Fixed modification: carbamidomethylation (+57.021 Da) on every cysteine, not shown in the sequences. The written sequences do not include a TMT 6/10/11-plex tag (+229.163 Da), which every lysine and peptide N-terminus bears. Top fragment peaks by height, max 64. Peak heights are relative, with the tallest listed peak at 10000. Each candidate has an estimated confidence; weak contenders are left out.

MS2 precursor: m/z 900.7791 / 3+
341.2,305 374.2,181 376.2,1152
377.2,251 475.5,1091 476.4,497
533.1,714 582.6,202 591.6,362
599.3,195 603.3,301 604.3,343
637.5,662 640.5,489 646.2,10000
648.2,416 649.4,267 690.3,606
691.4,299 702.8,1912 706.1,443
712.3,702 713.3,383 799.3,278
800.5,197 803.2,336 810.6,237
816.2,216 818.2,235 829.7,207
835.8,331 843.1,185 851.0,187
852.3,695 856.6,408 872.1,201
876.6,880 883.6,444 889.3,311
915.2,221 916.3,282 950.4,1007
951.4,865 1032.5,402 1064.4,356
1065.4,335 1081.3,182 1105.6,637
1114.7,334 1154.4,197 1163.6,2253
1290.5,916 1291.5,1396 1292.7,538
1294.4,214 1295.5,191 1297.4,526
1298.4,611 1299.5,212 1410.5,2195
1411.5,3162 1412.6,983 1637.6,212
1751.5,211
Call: GSPGALSS[Phospho]DSELPENPYSQVK (moderate) or GSPGALSSDS[Phospho]ELPENPYSQVK (very low) or GSPGALS[Phospho]SDSELPENPYSQVK (very low)
The doubt is over which residue is modified.
Protein's organism: Mus musculus; Neutral mass: 2699.315 Da
Peak annotations (top candidate):
* 376.2 = y1
* 603.3 = y3
* 690.3 = y4
* 950.4 = y6
* 475.5 = y6^2+
* 1290.5 = y9
* 646.2 = y9^2+
* 702.8 = y10^2+
* 599.3 = b5
* 712.3 = b6
* 799.3 = b7
* 1081.3 = b9
* 1297.4 = b11
* 1410.5 = b12
* 377.2 = y1 isotope
* 691.4 = y4 isotope
* 713.3 = b6 isotope

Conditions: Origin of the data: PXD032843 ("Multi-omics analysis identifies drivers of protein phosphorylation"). Species of origin: Mus musculus. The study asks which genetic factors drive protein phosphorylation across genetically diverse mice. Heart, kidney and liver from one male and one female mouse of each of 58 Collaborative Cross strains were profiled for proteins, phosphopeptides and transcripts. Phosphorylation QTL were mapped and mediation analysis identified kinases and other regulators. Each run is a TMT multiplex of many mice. Recorded for this sample: strain: Collaborative Cross strains (mixed in multiplex); material: liver; treatment: fasted 6 hours; extract: Fe-NTA phosphopeptide enrichment; multiplexed samples: male and female mice of 58 Collaborative Cross strains plus pooled reference. Proteins were cut into peptides with trypsin. Precursor fragmentation: CID. Fragment m/z values are accurate only to about 0.5.